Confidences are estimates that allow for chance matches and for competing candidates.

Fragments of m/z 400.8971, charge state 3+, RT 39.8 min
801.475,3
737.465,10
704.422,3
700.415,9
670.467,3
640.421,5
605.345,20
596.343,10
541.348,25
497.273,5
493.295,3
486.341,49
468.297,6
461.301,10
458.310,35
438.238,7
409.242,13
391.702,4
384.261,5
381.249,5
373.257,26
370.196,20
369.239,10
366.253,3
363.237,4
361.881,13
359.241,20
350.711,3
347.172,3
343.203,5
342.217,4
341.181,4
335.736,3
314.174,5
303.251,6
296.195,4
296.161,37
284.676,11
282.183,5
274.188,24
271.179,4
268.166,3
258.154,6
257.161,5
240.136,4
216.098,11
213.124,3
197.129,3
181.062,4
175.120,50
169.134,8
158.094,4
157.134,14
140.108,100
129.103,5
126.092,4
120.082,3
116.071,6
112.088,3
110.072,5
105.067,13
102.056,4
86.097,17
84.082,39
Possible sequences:
#1 SQK(prop)PVM(ox)VK(prop)R	75%
#2 something else	25%
Observed mass: 1199.669 Da
Fragment ions: 112.088: imm(R-NH3), 158.094: y1-NH3, 175.120: y1, 216.098: b2, 240.136: b4-H2O++, 342.217: y2-NH3, 359.241: y2, 381.249: internal K(prop)PV, 458.310: y3, 461.301: y7-CH4SO++, 493.295: y7++, 497.273: b4, 541.348: y4-CH4SO, 596.343: b5, 605.345: y4, 640.421: y5-CH4SO, 704.422: y5, 737.465: y6-CH4SO, 801.475: y6

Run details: Sample species: Homo sapiens. Recorded for this sample: strain: U2OS; material: cells (histone gel bands from total extract). Enzyme: trypsin. Measured on Q Exactive HF (HCD).